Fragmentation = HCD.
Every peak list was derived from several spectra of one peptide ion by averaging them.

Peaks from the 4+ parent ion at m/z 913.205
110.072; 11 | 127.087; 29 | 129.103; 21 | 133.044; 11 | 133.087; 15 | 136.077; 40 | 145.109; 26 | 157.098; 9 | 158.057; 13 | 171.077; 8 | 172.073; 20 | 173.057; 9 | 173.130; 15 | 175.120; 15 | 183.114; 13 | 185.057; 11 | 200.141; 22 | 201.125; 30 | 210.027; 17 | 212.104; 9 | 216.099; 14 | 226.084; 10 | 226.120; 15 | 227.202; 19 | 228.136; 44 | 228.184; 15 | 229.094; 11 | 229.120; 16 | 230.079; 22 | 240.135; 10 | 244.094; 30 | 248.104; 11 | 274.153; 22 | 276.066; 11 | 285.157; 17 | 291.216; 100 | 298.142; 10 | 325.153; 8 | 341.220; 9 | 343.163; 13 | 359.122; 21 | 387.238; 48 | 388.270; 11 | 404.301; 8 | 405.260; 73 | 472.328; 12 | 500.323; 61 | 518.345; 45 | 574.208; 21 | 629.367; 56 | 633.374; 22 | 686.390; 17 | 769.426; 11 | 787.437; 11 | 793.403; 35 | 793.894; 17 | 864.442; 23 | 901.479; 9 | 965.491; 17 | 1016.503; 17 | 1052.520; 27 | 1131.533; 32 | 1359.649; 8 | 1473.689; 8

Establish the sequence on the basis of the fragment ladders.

Converting the precursor at m/z 913.205 (4+) to neutral mass gives 3648.791 Da.

y ladder from the C-terminus, baseline water + proton = 19.018:
y1 291.216: +272.198 = K(+144.10)
y2 405.260: +114.044 = N
y3 518.345: +113.085 = L/I
y4 633.374: +115.029 = D
y? 793.403: +160.029 = perhaps C + G (order unknown)
y? 864.442: +71.039 = A
y? 965.491: +101.049 = T
y? 1052.520: +87.029 = S
MH+ - last y ion: 2597.28 = a stretch of undetermined residues

b series read N-terminus first; origin at a proton (1.007):
b1 274.153: +273.146 = E with the terminal +144.10
b2 387.238: +113.085 = L/I
b3 500.323: +113.085 = L/I
b4 629.367: +129.044 = E
b5 686.390: +57.023 = G
b6 787.437: +101.047 = T
b7 901.479: +114.042 = N
b8 1016.503: +115.024 = D
b9 1131.533: +115.030 = D
b11 1359.649: +228.116 = perhaps D + L/I, or E + V (order unknown)
b12 1473.689: +114.040 = N

The complement of y 1052.520 lies 1124.60 from b 1473.689: a stretch of undetermined residues

That gives [iTRAQ4plex]-ELLEGTNDD[gap 228.116]N[gap 1124.60]STA[gap 160.029]DLNK[iTRAQ4plex]; these steps do not settle the rest. L = Leu or Ile.

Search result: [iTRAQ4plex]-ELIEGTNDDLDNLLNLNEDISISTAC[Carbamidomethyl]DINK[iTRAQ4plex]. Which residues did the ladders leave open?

LD accounts for the 228.116 gap (calc. 228.111).
LLNLNEDISI accounts for the 1124.60 gap (calc. 1124.608).
C[Carbamidomethyl] accounts for the 160.029 gap (calc. 160.031).
Whole peptide: calculated 3648.792 Da, measured 3648.791.

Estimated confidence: very strong
Fragment matches: 133.044: imm. C(cam), 145.109: intact tag, 173.130: int. IS-CO, 183.114: int. IS-H2O, 200.141: int. NL-CO, 201.125: int. IS, 216.099: int. TN, 226.084: int. NE-H2O, 228.136: int. NL, 229.120: int. DL, 230.079: int. ND, 244.094: int. NE, 274.153: b1, 276.066: int. C[Carbamidomethyl]D, 291.216: y1, 341.220: int. NLL, 343.163: int. LDN, 359.122: int. NED, 387.238: b2, 405.260: y2, 472.328: a3, 500.323: b3, 518.345: y3, 629.367: b4, 633.374: y4, 686.390: b5, 769.426: b6-H2O, 787.437: b6, 793.403: y5, 864.442: y6, 901.479: b7, 965.491: y7, 1016.503: b8, 1052.520: y8, 1131.533: b9, 1359.649: b11, 1473.689: b12